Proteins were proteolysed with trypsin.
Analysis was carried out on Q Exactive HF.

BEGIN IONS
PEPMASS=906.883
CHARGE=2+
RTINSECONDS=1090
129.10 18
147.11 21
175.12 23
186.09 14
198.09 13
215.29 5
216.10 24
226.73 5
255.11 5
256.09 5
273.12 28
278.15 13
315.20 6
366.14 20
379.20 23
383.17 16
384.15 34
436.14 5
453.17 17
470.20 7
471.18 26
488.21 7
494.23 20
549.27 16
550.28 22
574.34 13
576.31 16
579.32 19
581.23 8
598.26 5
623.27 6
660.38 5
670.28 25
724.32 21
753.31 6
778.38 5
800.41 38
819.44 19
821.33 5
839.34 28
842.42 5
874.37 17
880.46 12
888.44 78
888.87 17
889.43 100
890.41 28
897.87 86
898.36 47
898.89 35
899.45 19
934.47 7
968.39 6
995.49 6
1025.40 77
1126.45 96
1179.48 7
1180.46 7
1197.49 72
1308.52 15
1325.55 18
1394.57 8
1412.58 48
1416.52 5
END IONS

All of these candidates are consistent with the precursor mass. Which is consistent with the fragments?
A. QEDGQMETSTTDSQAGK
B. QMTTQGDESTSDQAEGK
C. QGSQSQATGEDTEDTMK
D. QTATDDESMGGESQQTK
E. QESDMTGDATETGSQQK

Choice C, QGSQSQATGEDTEDTMK. In terms of matched b and y ions, the counts are 1 for A, 1 for B, 16 for C, 1 for D and 1 for E.

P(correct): 99%
Interpreted peaks: y(1)-H2O 129.10, y(1) 147.11, b(2) 186.09, internal SQ-H2O 198.09, internal SQ 216.10, b(3)-H2O 255.11, b(3)-NH3 256.09, b(3) 273.12, y(2) 278.15, y(3) 379.20, b(4)-H2O 383.17, b(4)-NH3 384.15, b(5)-H2O 470.20, b(5)-NH3 471.18, b(5) 488.21, y(4) 494.23, b(6)-H2O 598.26, y(5) 623.27, b(7)-NH3 670.28, y(6) 724.32, y(7)-H2O 821.33, y(7) 839.34, prec-H2O 2+ 897.87, prec-NH3 2+ 898.36, y(8) 968.39, y(9) 1025.40, y(10) 1126.45, y(11)-H2O 1179.48, y(11)-NH3 1180.46, y(11) 1197.49, y(12)-NH3 1308.52, y(12) 1325.55, y(13)-H2O 1394.57, y(13) 1412.58